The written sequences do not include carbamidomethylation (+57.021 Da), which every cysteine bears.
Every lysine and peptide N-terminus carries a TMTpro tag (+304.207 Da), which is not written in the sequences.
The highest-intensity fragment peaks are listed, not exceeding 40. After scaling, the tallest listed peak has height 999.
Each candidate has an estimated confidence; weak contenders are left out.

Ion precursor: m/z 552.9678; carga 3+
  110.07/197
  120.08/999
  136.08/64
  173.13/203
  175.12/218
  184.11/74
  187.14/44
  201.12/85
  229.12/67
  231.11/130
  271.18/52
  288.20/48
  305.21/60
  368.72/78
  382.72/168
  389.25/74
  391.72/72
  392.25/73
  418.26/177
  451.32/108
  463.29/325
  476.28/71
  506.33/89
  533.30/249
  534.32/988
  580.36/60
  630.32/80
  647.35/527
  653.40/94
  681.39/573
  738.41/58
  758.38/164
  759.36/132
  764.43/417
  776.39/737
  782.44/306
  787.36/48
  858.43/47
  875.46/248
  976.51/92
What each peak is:
120.08,immonium F
534.32,b3
776.39,y7
681.39,b4
647.35,y6
764.43,b5-H2O
463.29,b2
782.44,b5
533.30,y5
875.46,y8
175.12,y1
173.13,int. TV-CO
758.38,y7-H2O
759.36,y7-NH3
653.40,a4
976.51,y9
506.33,a3
201.12,int. TV
630.32,y6-NH3
389.25,y3
392.25,b1
476.28,y4
229.12,int. VE
305.21,intact tag
271.18,y2-NH3
288.20,y2
858.43,y8-NH3
Candidate: SAAFTVENGSTIR - almost certain
Chemical formula: C65[13C]7H118N18[15N]2O24
Calculated monoisotopic mass: 1655.8803 Da
Precursor mass error: +0.7 ppm
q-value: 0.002
From protein: Kynurenine/alpha-aminoadipate aminotransferase, mitochondrial (Aadat, Q9WVM8)
Location: 50-62

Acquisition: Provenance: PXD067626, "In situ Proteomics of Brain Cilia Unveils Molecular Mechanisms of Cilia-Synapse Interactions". Organism of origin: Mus musculus. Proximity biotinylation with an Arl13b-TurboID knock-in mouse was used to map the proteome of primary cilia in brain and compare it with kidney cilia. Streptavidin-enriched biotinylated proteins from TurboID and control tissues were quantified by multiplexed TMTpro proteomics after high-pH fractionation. Experimental condition: extract: streptavidin-enriched biotinylated proteins; fraction: fraction 5. The sample was digested using trypsin. Fragmentation technique: HCD.